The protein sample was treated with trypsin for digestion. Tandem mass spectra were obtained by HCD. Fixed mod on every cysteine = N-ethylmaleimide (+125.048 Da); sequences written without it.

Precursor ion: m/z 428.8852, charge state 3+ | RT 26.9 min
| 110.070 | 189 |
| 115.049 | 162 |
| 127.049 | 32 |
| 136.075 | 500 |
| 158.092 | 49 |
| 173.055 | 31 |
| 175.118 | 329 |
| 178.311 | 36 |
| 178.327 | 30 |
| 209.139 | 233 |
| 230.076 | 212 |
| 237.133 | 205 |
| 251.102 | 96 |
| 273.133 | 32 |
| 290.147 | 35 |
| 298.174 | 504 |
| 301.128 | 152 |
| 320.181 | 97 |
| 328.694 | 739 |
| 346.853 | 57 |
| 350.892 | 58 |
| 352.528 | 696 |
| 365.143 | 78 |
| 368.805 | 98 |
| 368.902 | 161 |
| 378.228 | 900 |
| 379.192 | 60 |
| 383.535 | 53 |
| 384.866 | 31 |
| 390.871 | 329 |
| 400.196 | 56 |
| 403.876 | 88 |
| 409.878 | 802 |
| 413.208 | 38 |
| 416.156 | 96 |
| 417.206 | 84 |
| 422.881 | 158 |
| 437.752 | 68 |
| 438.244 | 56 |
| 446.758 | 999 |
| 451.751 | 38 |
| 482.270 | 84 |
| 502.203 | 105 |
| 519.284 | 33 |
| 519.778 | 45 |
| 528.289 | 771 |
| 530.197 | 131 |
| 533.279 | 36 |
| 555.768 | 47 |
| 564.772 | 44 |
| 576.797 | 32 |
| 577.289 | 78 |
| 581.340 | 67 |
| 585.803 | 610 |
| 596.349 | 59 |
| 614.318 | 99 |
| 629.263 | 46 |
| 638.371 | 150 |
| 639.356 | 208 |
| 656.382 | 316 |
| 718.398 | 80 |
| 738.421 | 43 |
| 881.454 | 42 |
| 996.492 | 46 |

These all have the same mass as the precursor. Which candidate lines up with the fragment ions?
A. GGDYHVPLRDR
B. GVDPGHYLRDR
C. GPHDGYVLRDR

Answer: A (GGDYHVPLRDR). For the b and y ions, the match counts are 14 for A, 5 for B and 4 for C.

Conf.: high, 99%
Annotation: imm. H at 110.070, b2 at 115.049, imm. Y at 136.075, y1-NH3 at 158.092, internal-GD at 173.055, y1 at 175.118, internal-HV-CO at 209.139, b3 at 230.076, internal-HV at 237.133, internal-YH-CO at 273.133, y2 at 290.147, internal-YH at 301.128, y5-NH3++ at 320.181, y5++ at 328.694, y8+++ at 352.528, y6++ at 378.228, y9+++ at 390.871, internal-YHV at 400.196, y10+++ at 409.878, internal-DYH at 416.156, prec-H2O+++ at 422.881, y7-H2O++ at 437.752, y7-NH3++ at 438.244, y7++ at 446.758, internal-PLRD at 482.270, a5 at 502.203, y8-H2O++ at 519.284, y8-NH3++ at 519.778, y8++ at 528.289, b5 at 530.197, b10++ at 555.768, y9-H2O++ at 576.797, y9-NH3++ at 577.289, y9++ at 585.803, y10++ at 614.318, b6 at 629.263, y5-H2O at 638.371, y5-NH3 at 639.356, y5 at 656.382, y6-NH3 at 738.421